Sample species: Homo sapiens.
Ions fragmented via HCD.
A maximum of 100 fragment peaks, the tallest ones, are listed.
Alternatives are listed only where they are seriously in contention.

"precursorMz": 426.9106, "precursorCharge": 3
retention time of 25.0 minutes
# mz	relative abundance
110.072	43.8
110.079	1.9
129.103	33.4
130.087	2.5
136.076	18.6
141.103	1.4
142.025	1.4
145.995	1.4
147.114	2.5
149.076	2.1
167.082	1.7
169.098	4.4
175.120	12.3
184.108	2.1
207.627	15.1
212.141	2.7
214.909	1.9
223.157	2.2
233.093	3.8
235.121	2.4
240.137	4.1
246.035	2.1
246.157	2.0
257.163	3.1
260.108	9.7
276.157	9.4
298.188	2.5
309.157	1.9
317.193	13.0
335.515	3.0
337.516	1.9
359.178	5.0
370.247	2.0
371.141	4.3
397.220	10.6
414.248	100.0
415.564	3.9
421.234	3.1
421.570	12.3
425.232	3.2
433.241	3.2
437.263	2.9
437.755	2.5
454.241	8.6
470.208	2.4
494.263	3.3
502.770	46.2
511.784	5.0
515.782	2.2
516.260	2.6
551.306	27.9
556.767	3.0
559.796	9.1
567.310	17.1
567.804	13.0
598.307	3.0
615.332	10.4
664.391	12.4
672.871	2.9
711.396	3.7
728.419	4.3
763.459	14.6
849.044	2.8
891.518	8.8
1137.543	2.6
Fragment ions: 175.120 -> y1 +R, 246.157 -> y2 +A, 317.193 -> y3 +A, 414.248 -> y4 +P, 207.627 -> y4²⁺, 551.306 -> y5 +H, 276.157 -> y5²⁺, 664.391 -> y6 +L, 763.459 -> y7 +V, 891.518 -> y8 +Q, 511.784 -> y9²⁺ +M, 257.163 -> b2 +KQ, 516.260 -> b4 +MQ, 615.332 -> b5 +V, 728.419 -> b6 +L, 433.241 -> b7²⁺ +H, 397.220 -> y4-NH3, 240.137 -> b2-NH3, 598.307 -> b5-NH3, 711.396 -> b6-NH3, 421.234 -> prec-NH3³⁺, 141.103 -> int. PA-CO, 169.098 -> int. PA, 235.121 -> int. HP, 260.108 -> int. QM, 359.178 -> int. MQV, 110.072 -> immonium H
Match: KQMQVLHPAAR
Estimated confidence: firm
Other contenders: n/a
Modified residues: none | Elemental formula: C55H95N19O14S | Calculated monoisotopic mass: 1277.7027 Da | Precursor mass error: +5.7 ppm | Protein: T-complex protein 1 subunit delta (CCT4, P50991) | Neutral mass: 1277.710 Da | Residues the ladder does not order: K1-Q2